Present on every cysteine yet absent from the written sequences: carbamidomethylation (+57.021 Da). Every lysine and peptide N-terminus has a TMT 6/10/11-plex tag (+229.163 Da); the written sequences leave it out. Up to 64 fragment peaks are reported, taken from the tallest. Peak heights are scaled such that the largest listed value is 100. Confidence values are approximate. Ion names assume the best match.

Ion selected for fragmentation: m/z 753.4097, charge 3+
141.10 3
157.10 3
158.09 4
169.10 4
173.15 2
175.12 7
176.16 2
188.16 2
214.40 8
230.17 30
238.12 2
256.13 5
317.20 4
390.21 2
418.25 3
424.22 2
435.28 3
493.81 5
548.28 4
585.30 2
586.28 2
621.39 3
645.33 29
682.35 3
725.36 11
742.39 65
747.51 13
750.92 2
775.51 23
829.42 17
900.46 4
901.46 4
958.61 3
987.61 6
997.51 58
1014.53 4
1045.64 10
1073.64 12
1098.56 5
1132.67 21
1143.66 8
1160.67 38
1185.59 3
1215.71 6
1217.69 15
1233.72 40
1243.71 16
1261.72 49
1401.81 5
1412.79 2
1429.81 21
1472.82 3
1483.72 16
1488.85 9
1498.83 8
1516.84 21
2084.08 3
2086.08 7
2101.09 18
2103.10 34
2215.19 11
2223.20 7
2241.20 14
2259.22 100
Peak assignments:
mz,ion
742.39,y8
997.51,y11
1261.72,b8
1233.72,a8
1160.67,b7
230.17,tag ion
645.33,y7
775.51,b3
1132.67,a7
1429.81,b10
1516.84,b11
829.42,y9
1483.72,y16
1243.71,b8-H2O
747.51,a3
1073.64,b6
725.36,y8-NH3
1045.64,a6
1488.85,a11
1498.83,b11-H2O
175.12,y1
493.81,b5²⁺
1401.81,a10
1098.56,y12
256.13,internal PAS
548.28,y6
169.10,internal PA
317.20,b1
901.46,y10 M+1
900.46,y10
158.09,y1-NH3
418.25,b2
1185.59,y13
141.10,internal PA-CO
1412.79,b10-NH3
390.21,y4
238.12,internal PAS-H2O
424.22,internal PPGTA
Candidates, best first:
#1 STKPNSSTPASPPGTASGR (99%)
PTMs: only the fixed ones
Calculated mass: 2257.2068 Da
Cleavages seen: 14 of 18
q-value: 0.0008
Neutral mass: 2257.207 Da
Order not fixed by the main ion series: P4-N5, G14-T15, A16-G18

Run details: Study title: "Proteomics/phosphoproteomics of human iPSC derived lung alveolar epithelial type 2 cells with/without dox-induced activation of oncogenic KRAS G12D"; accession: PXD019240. This one is from Homo sapiens. Sample conditions: strain: iPSC line with NKX2-1 GFP and SFTPC tdTomato reporters; material: iPSC-derived alveolar epithelial type 2 cells; genotype: doxycycline-inducible KRAS G12D in AAVS1; extract: whole proteome; tmt mix: doxycycline vs vehicle. The digestion used trypsin. Recorded on Q Exactive HF-X. Charge deconvolution was applied to those fragments whose charge was readable.